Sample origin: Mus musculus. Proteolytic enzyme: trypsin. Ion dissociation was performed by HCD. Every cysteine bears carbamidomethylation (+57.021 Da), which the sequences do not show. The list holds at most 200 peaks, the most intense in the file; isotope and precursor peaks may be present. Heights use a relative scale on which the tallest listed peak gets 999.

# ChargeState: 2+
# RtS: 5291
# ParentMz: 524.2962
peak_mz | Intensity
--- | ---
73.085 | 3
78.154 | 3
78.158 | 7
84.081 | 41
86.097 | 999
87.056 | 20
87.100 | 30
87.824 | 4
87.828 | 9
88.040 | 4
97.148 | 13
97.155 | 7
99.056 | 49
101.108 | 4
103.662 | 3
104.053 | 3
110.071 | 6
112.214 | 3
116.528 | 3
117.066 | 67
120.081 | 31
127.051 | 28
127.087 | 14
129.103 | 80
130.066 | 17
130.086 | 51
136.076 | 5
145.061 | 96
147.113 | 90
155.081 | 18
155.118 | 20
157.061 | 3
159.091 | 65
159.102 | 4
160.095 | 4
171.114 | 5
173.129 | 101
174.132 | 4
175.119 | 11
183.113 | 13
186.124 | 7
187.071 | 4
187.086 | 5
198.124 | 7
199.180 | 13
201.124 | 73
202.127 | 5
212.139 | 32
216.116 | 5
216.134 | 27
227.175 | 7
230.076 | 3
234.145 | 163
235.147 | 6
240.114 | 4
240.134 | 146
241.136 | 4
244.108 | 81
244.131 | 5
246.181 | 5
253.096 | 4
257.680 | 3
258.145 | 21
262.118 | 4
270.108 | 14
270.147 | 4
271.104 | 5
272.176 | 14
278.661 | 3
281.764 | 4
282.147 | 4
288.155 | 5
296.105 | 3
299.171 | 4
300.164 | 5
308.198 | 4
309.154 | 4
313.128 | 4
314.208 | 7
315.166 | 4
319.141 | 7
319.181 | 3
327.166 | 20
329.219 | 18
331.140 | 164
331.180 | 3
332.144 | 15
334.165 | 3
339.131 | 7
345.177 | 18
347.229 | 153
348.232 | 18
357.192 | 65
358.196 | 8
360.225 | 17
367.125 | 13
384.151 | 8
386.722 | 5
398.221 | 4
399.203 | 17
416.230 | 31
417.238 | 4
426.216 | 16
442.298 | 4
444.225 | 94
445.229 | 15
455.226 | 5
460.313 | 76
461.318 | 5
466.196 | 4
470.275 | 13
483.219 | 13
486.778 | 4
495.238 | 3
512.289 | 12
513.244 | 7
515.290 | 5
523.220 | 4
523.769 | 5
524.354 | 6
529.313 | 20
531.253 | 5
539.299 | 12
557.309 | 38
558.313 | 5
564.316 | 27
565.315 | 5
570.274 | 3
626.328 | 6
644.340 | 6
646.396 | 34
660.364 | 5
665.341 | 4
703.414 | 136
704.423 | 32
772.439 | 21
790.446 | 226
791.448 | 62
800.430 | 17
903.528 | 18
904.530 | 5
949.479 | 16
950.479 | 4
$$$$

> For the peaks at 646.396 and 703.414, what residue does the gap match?
A gap of 57.018 fits glycine (G), residue mass 57.021.

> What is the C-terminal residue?
Lysine, K.

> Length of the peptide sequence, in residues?
10 residues in total.

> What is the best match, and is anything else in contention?
GSLSGWILSK (confidence 0.99)

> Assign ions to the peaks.
147.113 = y1; 234.145 = y2; 347.229 = y3; 460.313 = y4; 646.396 = y5; 703.414 = y6; 790.446 = y7; 903.528 = y8; 145.061 = b2; 258.145 = b3; 345.177 = b4; 129.103 = y1-H2O; 130.086 = y1-NH3; 216.134 = y2-H2O; 329.219 = y3-H2O; 442.298 = y4-H2O; 772.439 = y7-H2O; 386.722 = y7-H2O++; 486.778 = y9-H2O++; 127.051 = b2-H2O; 240.134 = b3-H2O; 327.166 = b4-H2O; 117.066 = a2; 515.290 = precursor-H2O++; 173.129 = int(SL-CO); 183.113 = int(SL-H2O); 199.180 = int(IL-CO); 201.124 = int(SL); 227.175 = int(IL); 244.108 = int(GW); 270.147 = int(SLS-H2O); 288.155 = int(SLS); 313.128 = int(SGW-H2O); 314.208 = int(ILS); 331.140 = int(SGW); 357.192 = int(GWI); 444.225 = int(LSGW); 470.275 = int(GWIL); 84.081 = Imm-K-NH3; 86.097 = Imm-L/I; 101.108 = Imm-K; 159.091 = Imm-W; 87.100 = Imm-L/I 13C; 160.095 = Imm-W 13C; 174.132 = int(SL-CO) 13C; 202.127 = int(SL) 13C; 235.147 = y2 13C; 241.136 = b3-H2O 13C; 332.144 = int(SGW) 13C; 348.232 = y3 13C; 358.196 = int(GWI) 13C; 445.229 = int(LSGW) 13C; 461.318 = y4 13C; 704.423 = y6 13C; 791.448 = y7 13C; 904.530 = y8 13C

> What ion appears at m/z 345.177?
That's b4 at m/z 345.177, in other words the first 4 residues (GSLS), charge 1+.